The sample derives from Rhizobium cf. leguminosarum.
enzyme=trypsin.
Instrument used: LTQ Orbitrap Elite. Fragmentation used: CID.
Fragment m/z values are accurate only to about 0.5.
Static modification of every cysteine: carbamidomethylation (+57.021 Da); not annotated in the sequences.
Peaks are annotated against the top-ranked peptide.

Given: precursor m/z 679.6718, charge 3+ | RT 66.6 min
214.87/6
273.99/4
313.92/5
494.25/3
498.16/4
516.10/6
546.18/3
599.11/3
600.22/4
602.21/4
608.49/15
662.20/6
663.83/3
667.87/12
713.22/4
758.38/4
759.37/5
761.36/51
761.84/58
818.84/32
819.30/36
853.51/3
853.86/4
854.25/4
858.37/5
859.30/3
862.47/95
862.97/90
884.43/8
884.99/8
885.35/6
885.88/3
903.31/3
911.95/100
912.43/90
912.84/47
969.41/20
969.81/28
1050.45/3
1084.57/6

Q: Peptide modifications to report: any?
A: No reportable modification.

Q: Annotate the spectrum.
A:
- y17++, 911.95
- y16++, 862.47
- y14++ or b14++, 761.36
- y15++, 819.30
- y18++, 969.81
- y17+++, 608.49
- b2, 214.87
- b3, 313.92
- b9, 854.25
- y13++, 713.22

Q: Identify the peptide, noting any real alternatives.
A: VDVSDPVAAWTEHNANLAK 99%